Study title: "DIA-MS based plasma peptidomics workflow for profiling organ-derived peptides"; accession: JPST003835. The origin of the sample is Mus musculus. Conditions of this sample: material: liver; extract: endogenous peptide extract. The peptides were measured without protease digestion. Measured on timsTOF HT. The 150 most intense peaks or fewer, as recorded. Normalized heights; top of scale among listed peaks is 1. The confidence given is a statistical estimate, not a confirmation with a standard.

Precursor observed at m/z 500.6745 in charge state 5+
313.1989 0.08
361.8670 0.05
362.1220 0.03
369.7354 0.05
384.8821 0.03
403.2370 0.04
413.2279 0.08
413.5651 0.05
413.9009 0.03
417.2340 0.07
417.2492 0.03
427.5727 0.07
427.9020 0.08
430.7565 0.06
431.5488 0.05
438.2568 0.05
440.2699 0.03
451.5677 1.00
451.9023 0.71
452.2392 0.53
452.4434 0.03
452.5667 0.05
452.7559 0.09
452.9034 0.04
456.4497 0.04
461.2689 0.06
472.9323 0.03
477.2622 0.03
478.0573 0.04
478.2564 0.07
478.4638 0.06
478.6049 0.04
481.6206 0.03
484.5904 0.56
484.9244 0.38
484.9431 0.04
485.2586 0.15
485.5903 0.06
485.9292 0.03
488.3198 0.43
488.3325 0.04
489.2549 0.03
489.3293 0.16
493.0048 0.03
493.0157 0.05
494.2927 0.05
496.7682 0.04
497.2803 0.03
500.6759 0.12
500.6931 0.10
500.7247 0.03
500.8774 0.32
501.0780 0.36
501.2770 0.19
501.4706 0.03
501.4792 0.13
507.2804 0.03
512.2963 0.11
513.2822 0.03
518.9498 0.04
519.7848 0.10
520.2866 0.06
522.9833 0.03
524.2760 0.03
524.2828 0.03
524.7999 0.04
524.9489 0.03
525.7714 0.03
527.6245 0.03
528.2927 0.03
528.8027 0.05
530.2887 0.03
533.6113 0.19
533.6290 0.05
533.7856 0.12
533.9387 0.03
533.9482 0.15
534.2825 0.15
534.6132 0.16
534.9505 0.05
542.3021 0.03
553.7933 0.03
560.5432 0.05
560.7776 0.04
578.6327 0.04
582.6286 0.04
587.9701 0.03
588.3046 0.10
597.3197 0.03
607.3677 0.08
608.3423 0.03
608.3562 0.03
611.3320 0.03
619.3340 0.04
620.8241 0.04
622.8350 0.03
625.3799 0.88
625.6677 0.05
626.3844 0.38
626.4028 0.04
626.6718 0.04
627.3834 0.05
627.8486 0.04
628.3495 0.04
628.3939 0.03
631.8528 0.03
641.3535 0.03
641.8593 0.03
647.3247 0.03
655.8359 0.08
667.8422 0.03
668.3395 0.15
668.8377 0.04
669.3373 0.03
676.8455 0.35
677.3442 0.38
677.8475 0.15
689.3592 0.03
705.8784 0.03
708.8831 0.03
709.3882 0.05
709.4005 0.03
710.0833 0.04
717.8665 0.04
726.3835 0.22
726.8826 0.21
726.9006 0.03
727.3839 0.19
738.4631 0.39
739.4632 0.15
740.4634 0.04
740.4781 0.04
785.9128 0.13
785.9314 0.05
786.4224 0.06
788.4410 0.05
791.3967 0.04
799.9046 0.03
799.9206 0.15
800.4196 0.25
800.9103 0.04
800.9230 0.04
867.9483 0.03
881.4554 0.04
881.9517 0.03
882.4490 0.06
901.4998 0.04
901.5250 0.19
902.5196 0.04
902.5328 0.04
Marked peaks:
mz,ion
488.3198,y4
625.3799,y5
313.1989,y5++
738.4631,y6
369.7354,y6++
901.5250,y7
524.7999,y8++
631.8528,y10++
708.8831,y12++
472.9323,y12+++
542.3021,b9++
361.8670,b9+++
619.3340,b11++
413.2279,b11+++
676.8455,b12++
451.5677,b12+++
726.3835,b13++
484.5904,b13+++
799.9206,b14++
533.6113,b14+++
881.4554,b15++
587.9701,b15+++
625.6677,b16+++
607.3677,y5-H2O
608.3562,y5-NH3
622.8350,y10-H2O++
533.7856,b9-NH3++
667.8422,b12-H2O++
668.3395,b12-NH3++
717.8665,b13-NH3++
791.3967,b14-NH3++
500.6759,p^5
413.5651,b11+++ M+1
413.9009,b11+++ M+2
451.9023,b12+++ M+1
452.2392,b12+++ M+2
484.9244,b13+++ M+1
485.2586,b13+++ M+2
485.5903,b13+++ M+3
500.8774,p^5 M+1
501.0780,p^5 M+2
501.2770,p^5 M+3
534.2825,b9-NH3++ M+1
626.3844,y5 M+1
627.3834,y5 M+2
668.8377,b12-NH3++ M+1
669.3373,b12-NH3++ M+2
677.3442,b12++ M+1
677.8475,b12++ M+2
709.3882,y12++ M+1
726.8826,b13++ M+1
727.3839,b13++ M+2
739.4632,y6 M+1
740.4634,y6 M+2
800.4196,b14++ M+1
800.9230,b14++ M+2
881.9517,b15++ M+1
882.4490,b15++ M+2
902.5328,y7 M+1
Sequences that fit:
- RRPPGREAYPGDVFYLHSRLL (confidence 90%)
Mods: none
Calculated monoisotopic mass: 2498.3295 Da
Precursor mass error: +2.6 ppm
Explained intensity: 70%
Bonds covered: 8 of 20
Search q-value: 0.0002
From protein: ATP synthase F(1) complex subunit alpha, mitochondrial (Atp5f1a, Q03265)
Taxon: Mus musculus
Order not shown by the fragments: R1-Y9, P10-G11, S18-L21